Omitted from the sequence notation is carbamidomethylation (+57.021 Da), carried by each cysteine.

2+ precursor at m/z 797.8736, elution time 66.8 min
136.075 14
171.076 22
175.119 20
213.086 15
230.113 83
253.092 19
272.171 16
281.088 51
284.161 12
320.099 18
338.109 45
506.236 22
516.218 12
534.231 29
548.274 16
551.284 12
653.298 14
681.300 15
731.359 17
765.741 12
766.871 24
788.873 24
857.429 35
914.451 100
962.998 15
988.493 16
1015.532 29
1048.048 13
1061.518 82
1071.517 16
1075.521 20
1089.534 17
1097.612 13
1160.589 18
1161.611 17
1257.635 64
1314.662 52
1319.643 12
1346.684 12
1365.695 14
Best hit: (fo)-DHGPVFGPCSQLPR (85%)
Modified residues: formylation on the N-terminus | Chemical formula: C69H103N21O21S | Calculated mass: 1593.7358 Da | Precursor mass error: -2.0 ppm | Bond coverage: 8 of 13 | From protein: Retinaldehyde-binding protein 1 (RLBP1, P12271) | Organism: Homo sapiens | Neutral mass: 1593.733 Da | Residues whose order the peaks leave open: D1-H2, P8-L12
Peaks accounted for: 914.451 is y8 | 1061.518 is y9 | 1257.635 is y11 | 1314.662 is y12 | 281.088 is b2 | 338.109 is b3 | 857.429 is y7 | 534.231 is b5 | 788.873 is prec-H2O(2+) | 506.236 is a5 | 175.119 is y1 | 253.092 is a2 | 320.099 is b3-H2O | 1160.589 is y10 | 272.171 is y2 | 681.300 is b6 | 516.218 is b5-H2O

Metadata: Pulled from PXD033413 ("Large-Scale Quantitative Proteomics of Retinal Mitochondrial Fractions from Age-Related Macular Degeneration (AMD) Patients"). Taxonomy: Homo sapiens. Sample conditions: material: retinal pigment epithelium, organelle-enriched fraction; clinical group: early AMD (Minnesota Grading System stage 2). Digestion: trypsin. The instrument was Orbitrap Fusion Lumos.